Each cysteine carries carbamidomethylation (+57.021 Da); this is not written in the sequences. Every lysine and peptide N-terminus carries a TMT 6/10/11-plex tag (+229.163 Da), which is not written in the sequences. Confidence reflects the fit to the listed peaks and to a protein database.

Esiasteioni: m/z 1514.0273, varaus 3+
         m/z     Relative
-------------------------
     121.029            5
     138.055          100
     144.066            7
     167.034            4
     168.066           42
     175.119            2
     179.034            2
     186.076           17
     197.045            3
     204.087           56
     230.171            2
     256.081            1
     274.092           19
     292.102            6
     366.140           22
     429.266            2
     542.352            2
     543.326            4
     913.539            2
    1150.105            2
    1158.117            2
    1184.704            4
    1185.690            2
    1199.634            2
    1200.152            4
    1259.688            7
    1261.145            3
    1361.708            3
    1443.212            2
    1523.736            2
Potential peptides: unassigned

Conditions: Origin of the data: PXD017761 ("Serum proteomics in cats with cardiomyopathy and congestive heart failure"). Source species: Felis catus. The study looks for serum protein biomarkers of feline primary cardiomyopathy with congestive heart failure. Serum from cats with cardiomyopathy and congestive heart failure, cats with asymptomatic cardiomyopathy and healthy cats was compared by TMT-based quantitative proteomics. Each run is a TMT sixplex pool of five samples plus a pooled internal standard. The sample: material: serum. The protease used was trypsin. The data come from Q Exactive.